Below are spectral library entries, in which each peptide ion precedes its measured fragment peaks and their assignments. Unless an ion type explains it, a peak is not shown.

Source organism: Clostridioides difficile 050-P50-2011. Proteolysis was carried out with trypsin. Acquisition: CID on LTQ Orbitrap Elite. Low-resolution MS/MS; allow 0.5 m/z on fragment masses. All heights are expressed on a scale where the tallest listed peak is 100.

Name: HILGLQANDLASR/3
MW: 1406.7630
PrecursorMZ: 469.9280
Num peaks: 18
331.7 74 b6++
333.2 70 y3
338.4 24 y6++
367.3 100 b7++
424.3 31 b8++
446.4 60 y4
447.5 25 y4 isotope
481.8 25 b9++
534.3 74 b5
535.5 23 b5 isotope
538.5 75 b10++
561.4 65 y5
574.0 48 b11++
662.5 56 b6
663.5 24 b6 isotope
675.5 73 y6
733.5 28 b7
746.5 62 y7
Est. probability: 0.99

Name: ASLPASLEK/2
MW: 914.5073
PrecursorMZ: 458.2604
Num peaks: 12
254.1 31 b3-H2O
272.1 6 b3
276.2 3 y2
322.8 9 y6++
379.3 33 y7++
389.3 4 y3
440.2 3 b5
449.2 16 p-H2O++
644.4 100 y6
645.4 23 y6 isotope
757.5 12 y7
758.5 3 y7 isotope
Est. probability: 0.99